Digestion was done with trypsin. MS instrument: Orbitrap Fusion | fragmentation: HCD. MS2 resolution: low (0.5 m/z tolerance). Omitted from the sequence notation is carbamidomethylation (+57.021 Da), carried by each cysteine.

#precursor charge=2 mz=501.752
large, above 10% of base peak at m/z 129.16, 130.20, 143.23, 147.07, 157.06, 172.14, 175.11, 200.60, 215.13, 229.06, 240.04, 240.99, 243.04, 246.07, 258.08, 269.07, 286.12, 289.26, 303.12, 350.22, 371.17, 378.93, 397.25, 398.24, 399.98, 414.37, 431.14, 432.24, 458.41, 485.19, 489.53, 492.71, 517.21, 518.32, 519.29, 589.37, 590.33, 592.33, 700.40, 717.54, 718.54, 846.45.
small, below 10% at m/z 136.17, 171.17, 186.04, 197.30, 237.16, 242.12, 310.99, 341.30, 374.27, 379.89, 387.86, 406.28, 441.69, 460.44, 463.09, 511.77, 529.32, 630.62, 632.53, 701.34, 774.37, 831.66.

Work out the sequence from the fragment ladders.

Neutral mass 1001.489 Da (precursor m/z 501.752, 2+).

With water plus a proton (19.018) as the starting point, the y ladder from the C-terminus reads:
y1 175.11: +156.09 = R
y2 246.07: +70.96 = A
y3 374.27: +128.20 = K/Q
y4 431.14: +56.87 = G
y5 518.32: +87.18 = S
y6 589.37: +71.05 = A
y7 717.54: +128.17 = K/Q
y8 846.45: +128.91 = E
From: last y ion; to: whole peptide (MH+); difference: 156.05 = a mass that would fit R, or G + V

b series read N-terminus first; origin at a proton (1.007):
b(n) 157.06: +156.05 = a mass that would fit R, or G + V
b(n) 286.12: +129.06 = E
b(n) 485.19: +199.07 = a mass that would fit A + K/Q

That gives <156.05>E(K/Q)ASG(K/Q)AR; these steps do not settle the rest.

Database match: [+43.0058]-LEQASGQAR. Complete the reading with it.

The gap of 156.05 is [+43.0058]-L, calculated 156.090.
The whole peptide comes to 1001.489 Da, against 1001.489 measured.

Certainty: 0.90
Ions assigned: 175.11 -> y1, 246.07 -> y2, 374.27 -> y3, 431.14 -> y4, 518.32 -> y5, 589.37 -> y6, 717.54 -> y7, 846.45 -> y8, 157.06 -> b1, 286.12 -> b2, 485.19 -> b4, 397.25 -> b3-NH3, 129.16 -> a1, 258.08 -> a2, 492.71 -> p-H2O^2, 432.24 -> y4 M+1, 519.29 -> y5 M+1, 590.33 -> y6 M+1, 718.54 -> y7 M+1